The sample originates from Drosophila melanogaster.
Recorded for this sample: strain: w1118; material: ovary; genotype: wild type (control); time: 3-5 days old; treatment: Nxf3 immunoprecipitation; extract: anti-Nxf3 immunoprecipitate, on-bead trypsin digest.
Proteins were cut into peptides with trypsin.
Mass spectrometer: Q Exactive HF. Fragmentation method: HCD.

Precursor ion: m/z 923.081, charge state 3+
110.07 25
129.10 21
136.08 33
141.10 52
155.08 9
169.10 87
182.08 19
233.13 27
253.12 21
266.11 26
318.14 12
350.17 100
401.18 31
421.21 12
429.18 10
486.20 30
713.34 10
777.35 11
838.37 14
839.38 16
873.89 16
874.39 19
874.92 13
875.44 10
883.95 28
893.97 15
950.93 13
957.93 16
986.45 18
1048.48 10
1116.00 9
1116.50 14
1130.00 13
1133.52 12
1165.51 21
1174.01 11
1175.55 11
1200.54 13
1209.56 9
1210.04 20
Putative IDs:
- EGPYGPAPSHQHYSAGPAGHGGYAAPAY (60%)
Neutral mass: 2766.221 Da
Fragment ions:
110.07 25 imm H
129.10 21 ?
136.08 33 imm Y
141.10 52 int PA-CO
155.08 9 int GP
169.10 87 int PA
182.08 19 y1
233.13 27 ?
253.12 21 y2
266.11 26 b3-H2O
318.14 12 int GPY
350.17 100 y3
401.18 31 ?
421.21 12 y4
429.18 10 b4-H2O
486.20 30 b5-H2O
713.34 10 ?
777.35 11 ?
838.37 14 b9-H2O
839.38 16 ?
873.89 16 ?
874.39 19 ?
874.92 13 ?
875.44 10 ?
883.95 28 ?
893.97 15 ?
950.93 13 ?
957.93 16 ?
986.45 18 ?
1048.48 10 y21^2+
1116.00 9 ?
1116.50 14 ?
1130.00 13 b23-NH3^2+
1133.52 12 ?
1165.51 21 b24-NH3^2+
1174.01 11 b24^2+
1175.55 11 ?
1200.54 13 b25-H2O^2+
1209.56 9 ?
1210.04 20 ?